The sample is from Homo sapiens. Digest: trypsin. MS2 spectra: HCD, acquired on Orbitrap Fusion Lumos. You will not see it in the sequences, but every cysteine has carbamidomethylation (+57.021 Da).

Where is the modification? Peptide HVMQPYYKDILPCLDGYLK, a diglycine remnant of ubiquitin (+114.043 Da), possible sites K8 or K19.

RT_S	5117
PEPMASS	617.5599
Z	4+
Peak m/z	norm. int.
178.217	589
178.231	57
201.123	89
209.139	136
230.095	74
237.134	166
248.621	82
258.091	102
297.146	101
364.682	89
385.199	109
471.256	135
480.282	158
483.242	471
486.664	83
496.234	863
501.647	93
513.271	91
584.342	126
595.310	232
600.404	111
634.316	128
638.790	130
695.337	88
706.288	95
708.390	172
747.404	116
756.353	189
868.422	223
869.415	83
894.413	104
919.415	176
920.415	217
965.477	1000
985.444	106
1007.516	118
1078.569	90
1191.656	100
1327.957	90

K8 carries the modification: HVMQPYYK[GG]DILPCLDGYLK. Supporting ion data: y8++ at 483.242, y5 at 595.310 and y8 at 965.477. Fit: K8, not K19.

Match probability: 0.99
What each peak is: 209.139 = a2; 230.095 = internal-PC-CO; 237.134 = b2; 248.621 = b4++; 258.091 = internal-PC; 297.146 = b5++; 471.256 = internal-K[GG]DI; 480.282 = y4; 483.242 = y8++; 496.234 = b4; 584.342 = internal-K[GG]DIL; 595.310 = y5; 634.316 = internal-YK[GG]DI; 638.790 = b9++; 695.337 = b10++; 706.288 = internal-PCLDGY; 708.390 = y6; 756.353 = b6; 868.422 = y7; 919.415 = b7; 965.477 = y8; 1078.569 = y9; 1191.656 = y10